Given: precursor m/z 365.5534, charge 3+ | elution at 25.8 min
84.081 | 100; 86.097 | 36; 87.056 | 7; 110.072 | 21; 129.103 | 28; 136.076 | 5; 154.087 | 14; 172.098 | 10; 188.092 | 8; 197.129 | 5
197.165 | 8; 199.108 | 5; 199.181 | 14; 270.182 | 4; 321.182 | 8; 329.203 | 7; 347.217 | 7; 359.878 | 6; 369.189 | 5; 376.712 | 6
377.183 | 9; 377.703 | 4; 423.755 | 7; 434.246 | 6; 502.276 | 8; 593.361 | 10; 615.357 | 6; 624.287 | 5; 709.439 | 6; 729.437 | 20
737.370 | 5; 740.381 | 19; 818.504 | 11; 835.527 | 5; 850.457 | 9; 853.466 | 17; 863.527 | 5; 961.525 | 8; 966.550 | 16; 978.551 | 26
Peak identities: [(369.189, "y3 +HNV"), (740.381, "y6 +NTR"), (853.466, "y7 +L"), (966.550, "y8 +L"), (863.527, "b7"), (709.439, "b6-NH3"), (423.755, "b7-NH3^2+"), (835.527, "a7"), (359.878, "parent-NH3^3+"), (84.081, "imm(K-NH3)"), (86.097, "imm(L/I)"), (87.056, "imm(N)"), (110.072, "imm(H)")]
Peptide call: KLLNTRHNV (99%)
Mods: none
Formula: C47H83N17O13
Mass error: +2.5 ppm
Intensity explained: 50%
Cleavages seen: 5 of 8
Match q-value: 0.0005
From protein: Stromal cell-derived factor 2 (SDF2, Q99470)
Species: Homo sapiens

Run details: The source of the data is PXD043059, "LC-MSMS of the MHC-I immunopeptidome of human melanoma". Sample organism: Homo sapiens. The sample: extract: MHC class I immunoprecipitated peptides. The peptides went into the measurement without being digested by a protease. Spectrometer: orbitrap.